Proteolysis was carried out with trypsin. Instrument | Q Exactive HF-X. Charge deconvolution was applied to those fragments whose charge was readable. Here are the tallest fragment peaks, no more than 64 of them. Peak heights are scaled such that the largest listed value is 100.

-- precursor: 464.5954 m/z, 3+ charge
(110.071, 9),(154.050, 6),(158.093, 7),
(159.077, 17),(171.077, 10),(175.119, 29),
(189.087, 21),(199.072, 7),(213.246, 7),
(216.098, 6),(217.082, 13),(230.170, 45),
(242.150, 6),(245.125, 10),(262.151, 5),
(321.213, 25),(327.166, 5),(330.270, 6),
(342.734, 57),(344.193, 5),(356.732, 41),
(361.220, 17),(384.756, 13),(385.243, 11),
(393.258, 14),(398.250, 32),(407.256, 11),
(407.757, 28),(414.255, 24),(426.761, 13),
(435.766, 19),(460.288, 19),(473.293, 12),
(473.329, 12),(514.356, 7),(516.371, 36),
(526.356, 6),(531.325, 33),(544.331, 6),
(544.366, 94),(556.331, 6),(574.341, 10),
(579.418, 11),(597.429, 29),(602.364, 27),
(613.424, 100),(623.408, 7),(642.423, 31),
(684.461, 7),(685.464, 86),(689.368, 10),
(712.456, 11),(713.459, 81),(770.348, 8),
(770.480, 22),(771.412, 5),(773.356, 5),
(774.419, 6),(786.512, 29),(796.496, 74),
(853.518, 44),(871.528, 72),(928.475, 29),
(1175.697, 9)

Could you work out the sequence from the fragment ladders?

The 3+ precursor ion, m/z 464.5954, has neutral mass 1390.764 Da.

Reading the y ions from the C-terminus, with water plus a proton (19.018) as the start:
y1 175.119: +156.101 = R
y2 262.151: +87.032 = S
y3 361.220: +99.069 = V
y4 460.288: +99.068 = V
y5 531.325: +71.037 = A
y6 602.364: +71.039 = A
y? 1175.697: +573.333 = a gap, left open
Going from the last y ion to the whole peptide (MH+): 216.07 = maybe D + T, or E + S; order not shown

b series, read from the N-terminus, starting from a proton (1.007):
b2 217.082: +216.075 = maybe D + T, or E + S; order not shown
b3 574.341: +357.259 = K(+229.16)
b4 689.368: +115.027 = D

The complement of y 602.364 lies 101.05 from b 689.368: T

Sequence with mass gaps: {216.075}K[TMT6plex]DTAAVVSR.

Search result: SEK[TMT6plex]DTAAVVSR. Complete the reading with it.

The gap of 216.075 is SE, calculated 216.075.
Whole peptide: calculated 1390.762 Da, measured 1390.764.

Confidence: very high
Assignments:
175.12	y1
262.15	y2
361.22	y3
460.29	y4
531.33	y5
602.36	y6
1175.70	y9
217.08	b2
574.34	b3
689.37	b4
158.09	y1-NH3
245.13	y2-NH3
344.19	y3-NH3
199.07	b2-H2O
556.33	b3-H2O
189.09	a2
230.17	tag ion